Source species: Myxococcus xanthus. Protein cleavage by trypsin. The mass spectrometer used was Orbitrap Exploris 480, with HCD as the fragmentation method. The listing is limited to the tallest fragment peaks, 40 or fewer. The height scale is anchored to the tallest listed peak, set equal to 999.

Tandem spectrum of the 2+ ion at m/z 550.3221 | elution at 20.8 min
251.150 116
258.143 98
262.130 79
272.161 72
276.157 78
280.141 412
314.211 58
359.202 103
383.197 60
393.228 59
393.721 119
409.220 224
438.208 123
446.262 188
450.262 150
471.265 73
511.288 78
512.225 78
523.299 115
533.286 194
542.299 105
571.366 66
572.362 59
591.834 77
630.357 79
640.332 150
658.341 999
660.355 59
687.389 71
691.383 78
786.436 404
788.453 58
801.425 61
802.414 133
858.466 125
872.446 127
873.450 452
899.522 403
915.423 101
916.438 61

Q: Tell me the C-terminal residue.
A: Lysine, K.

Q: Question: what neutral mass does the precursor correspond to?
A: A neutral mass of 1098.630 Da follows from (m/z − 1.00728) × 2.

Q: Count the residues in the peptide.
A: 10 residues.

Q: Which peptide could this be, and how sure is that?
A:
1. SIIKPDGLEK [near certain]

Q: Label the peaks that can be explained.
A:
276.157	y2 +EK
446.262	y4 +GL
658.341	y6 +PD
786.436	y7 +K
393.721	y7²⁺
899.522	y8 +I
450.262	y8²⁺
314.211	b3 +SII
258.143	y2-H2O
640.332	y6-H2O

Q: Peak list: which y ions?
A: y2, y4, y6, y7 and y8.